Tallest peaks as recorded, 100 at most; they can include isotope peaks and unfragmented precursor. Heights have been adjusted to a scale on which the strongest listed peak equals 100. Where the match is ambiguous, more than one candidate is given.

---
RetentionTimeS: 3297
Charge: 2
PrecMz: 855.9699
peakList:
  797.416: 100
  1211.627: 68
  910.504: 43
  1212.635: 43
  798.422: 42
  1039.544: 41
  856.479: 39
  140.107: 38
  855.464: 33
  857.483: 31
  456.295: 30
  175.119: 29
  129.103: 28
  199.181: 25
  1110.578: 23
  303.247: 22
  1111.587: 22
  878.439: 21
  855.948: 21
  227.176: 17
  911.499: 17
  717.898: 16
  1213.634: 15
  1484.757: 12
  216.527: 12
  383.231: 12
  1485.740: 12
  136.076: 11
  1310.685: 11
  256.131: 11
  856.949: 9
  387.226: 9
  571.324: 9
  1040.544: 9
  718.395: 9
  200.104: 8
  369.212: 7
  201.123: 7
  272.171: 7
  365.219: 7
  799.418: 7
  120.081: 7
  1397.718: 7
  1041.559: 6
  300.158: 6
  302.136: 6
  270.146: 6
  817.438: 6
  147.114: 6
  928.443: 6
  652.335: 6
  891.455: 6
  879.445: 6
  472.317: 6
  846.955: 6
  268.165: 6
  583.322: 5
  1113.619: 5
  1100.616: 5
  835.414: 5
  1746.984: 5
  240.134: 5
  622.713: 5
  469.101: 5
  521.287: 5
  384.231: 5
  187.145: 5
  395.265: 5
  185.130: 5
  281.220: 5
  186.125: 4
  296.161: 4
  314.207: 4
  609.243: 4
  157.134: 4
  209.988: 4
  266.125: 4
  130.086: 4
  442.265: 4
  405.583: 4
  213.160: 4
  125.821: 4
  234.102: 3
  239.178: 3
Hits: {"LLSSVTAELPEDK[Propionyl]PR": 0.90}
Chemical formula: C75H127N19O26; Monoisotopic mass: 1709.9200 Da; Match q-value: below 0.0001; Measured neutral mass: 1709.925 Da; Order not fixed by the main ion series: P10-E11
Ions assigned:
mz,ion
175.119,y1
272.171,y2
456.295,y3
571.324,y4
797.416,y6
910.504,y7
1039.544,y8
1110.578,y9
1211.627,y10
1310.685,y11
1397.718,y12
1484.757,y13
227.176,b2
314.207,b3
383.231,b4-18
199.181,a2
846.955,p-18(2+)
201.123,internal LS
300.158,internal DK[Propionyl]
302.136,internal TAE
387.226,internal LSSV
384.231,b4-18+i
798.422,y6+i
911.499,y7+i
1040.544,y8+i
1111.587,y9+i
1212.635,y10+i
1213.634,y10+2i

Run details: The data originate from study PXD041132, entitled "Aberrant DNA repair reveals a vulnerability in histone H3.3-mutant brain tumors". Sample: Homo sapiens. Sample details: strain: U2OS; material: cells (histone gel bands from total extract). Protein cleavage by trypsin. Fragmentation by HCD; spectra measured on Q Exactive HF.